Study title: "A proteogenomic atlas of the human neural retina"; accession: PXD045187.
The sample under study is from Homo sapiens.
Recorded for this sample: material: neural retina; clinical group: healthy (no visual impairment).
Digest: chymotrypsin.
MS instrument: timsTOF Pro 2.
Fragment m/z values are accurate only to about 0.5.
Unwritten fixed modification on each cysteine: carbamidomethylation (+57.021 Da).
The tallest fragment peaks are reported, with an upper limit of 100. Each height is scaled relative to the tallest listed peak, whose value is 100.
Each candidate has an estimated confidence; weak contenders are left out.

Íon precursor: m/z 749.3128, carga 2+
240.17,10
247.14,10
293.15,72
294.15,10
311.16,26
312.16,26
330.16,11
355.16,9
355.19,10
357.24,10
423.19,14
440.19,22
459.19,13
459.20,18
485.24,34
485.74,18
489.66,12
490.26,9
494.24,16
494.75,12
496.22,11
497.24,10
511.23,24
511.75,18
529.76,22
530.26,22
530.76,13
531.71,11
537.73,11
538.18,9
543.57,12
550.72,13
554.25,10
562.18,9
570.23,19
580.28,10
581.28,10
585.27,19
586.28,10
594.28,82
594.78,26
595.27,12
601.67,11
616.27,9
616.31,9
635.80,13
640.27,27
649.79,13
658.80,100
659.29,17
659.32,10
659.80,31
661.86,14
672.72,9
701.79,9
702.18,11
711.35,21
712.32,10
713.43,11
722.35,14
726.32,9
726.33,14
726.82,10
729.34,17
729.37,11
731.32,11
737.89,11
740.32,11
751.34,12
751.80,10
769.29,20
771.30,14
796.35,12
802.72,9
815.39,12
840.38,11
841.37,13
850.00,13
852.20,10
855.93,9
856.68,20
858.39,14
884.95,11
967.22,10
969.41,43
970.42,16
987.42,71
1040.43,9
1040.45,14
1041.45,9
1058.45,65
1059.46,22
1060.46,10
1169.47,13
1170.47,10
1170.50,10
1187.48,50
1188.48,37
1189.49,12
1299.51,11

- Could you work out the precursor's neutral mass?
  1496.611 Da, which is the difference m/z − 1.00728 multiplied by 2.

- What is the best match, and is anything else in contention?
  1. ENEKDLEEAEEY (99%)

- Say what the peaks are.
  - y2-H2O, 293.15
- y2, 311.16
- b3-H2O, 355.19
- y3, 440.19
- y4, 511.23
- b10++, 594.28
- b5, 616.31
- y5, 640.27
- b11++, 658.80
- b6-H2O, 711.35
- b6, 729.34
- precursor-H2O++, 740.32
- y6-H2O, 751.34
- y6, 769.29
- b7-H2O, 840.38
- b7-NH3, 841.37
- b7, 858.39
- b8-H2O, 969.41
- b8, 987.42
- b9-H2O, 1040.45
- b9, 1058.45
- b9 13C, 1059.46
- b10-H2O, 1169.47
- b10, 1187.48
- b10 13C, 1188.48
- b11-NH3, 1299.51